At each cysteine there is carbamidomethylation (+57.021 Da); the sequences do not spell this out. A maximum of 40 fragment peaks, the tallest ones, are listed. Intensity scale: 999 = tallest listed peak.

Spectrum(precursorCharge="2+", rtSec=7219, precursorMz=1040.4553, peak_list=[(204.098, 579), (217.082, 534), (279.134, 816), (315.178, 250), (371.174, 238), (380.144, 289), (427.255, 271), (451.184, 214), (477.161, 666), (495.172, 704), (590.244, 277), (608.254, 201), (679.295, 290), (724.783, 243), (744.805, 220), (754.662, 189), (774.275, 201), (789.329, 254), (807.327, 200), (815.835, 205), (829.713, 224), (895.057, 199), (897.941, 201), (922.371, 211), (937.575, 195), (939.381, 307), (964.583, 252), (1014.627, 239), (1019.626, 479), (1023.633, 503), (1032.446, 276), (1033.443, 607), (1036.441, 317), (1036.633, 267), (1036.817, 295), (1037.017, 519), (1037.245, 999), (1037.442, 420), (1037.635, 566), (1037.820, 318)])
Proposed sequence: DYDTIAEMLGTTSVSEYAN (fairly high, 90%)
Modified residues: none
Elemental formula: C88H134N20O36S
Explained intensity: 25%
Neutral mass: 2078.896 Da
Termini: one end was not made by the enzyme
Stretches of unproven order: D1-T4, E7-M8, L9-Y17, A18-N19
Assigned peaks: 204.10 [y2] | 495.17 [b4] | 608.25 [b5] | 679.30 [b6] | 939.38 [b8] | 477.16 [b4-H2O] | 590.24 [b5-H2O] | 380.14 [internal YDT] | 451.18 [internal SEYA]

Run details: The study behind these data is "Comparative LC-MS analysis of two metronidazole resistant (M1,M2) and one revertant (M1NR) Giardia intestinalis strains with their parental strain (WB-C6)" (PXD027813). The specimen is from Giardia lamblia ATCC 50803. Experimental condition: material: trophozoite cells; medium: TYI-S-33; strain: WB-C6; genotype: parental, metronidazole sensitive. Digestion of the proteins employed trypsin. MS/MS on Q Exactive Plus, fragmentation by HCD.